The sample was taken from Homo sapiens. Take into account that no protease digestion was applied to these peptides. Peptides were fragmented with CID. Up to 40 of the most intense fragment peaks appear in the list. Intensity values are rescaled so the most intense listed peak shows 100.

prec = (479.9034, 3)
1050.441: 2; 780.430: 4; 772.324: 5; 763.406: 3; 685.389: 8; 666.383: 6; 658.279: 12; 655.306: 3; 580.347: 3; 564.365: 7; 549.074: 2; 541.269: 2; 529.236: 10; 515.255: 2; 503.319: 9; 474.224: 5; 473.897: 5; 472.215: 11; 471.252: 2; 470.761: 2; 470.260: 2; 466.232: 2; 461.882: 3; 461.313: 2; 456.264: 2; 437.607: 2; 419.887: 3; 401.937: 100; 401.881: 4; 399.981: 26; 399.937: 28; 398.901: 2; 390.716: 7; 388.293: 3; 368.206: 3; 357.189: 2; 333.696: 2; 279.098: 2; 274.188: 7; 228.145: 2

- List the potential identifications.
  RAEDGENYDIKK 0.99

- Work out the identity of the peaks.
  [(388.29, "y3"), (503.32, "y4"), (666.38, "y5"), (333.70, "y5 2+"), (780.43, "y6"), (390.72, "y6 2+"), (228.15, "b2"), (357.19, "b3"), (472.22, "b4"), (529.24, "b5"), (658.28, "b6"), (772.32, "b7"), (763.41, "y6-NH3"), (473.90, "precursor-H2O 3+"), (474.22, "precursor-NH3 3+")]

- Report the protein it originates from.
  Tubulin-specific chaperone A (TBCA, O75347), residues 41 to 52.

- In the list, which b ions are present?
  b2, b3, b4, b5, b6 and b7.